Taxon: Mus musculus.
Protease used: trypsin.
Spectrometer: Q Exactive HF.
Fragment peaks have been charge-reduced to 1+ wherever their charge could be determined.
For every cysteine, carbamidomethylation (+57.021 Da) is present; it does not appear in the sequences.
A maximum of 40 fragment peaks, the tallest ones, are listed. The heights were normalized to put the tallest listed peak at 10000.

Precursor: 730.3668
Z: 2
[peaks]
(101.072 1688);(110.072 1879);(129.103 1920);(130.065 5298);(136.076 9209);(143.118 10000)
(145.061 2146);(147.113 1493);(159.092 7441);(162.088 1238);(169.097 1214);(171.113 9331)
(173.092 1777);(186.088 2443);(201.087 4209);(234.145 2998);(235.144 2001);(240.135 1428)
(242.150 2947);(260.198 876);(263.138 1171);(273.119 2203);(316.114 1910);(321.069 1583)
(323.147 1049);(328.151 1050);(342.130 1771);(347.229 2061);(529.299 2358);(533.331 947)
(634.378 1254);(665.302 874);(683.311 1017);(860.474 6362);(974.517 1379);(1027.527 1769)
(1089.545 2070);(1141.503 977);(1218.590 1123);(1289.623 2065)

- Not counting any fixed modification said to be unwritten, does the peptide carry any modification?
  No, none to report.

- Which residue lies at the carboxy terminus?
  Residue: lysine (K).

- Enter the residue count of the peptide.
  Residues: 14.

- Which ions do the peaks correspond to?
  129.10 (y_1-H2O+) | 143.12 (a_2+) | 147.11 (y_1+) | 171.11 (b_2+) | 173.09 (internal AE-CO) | 201.09 (internal AE) | 234.15 (y_2+) | 242.15 (b_3+) | 316.11 (internal AED) | 328.15 (internal PET) | 347.23 (y_3+) | 533.33 (y_5+) | 634.38 (y_6+) | 860.47 (y_8+) | 974.52 (y_9+) | 1089.55 (y_10+) | 1218.59 (y_11+) | 1289.62 (y_12+)

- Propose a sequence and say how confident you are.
  AVAEDNPETSVLSK (0.99)

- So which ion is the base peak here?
  m/z 143.118: a_2+, the first 2 residues (AV), charge 1+, minus CO.

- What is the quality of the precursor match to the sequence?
  Referenced to the computed m/z of 730.3674, the error is -0.8 ppm.

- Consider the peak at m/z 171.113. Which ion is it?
  m/z 171.113 is b_2+: the first 2 residues (AV), charge 1+.

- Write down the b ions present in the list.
  b2 and b3.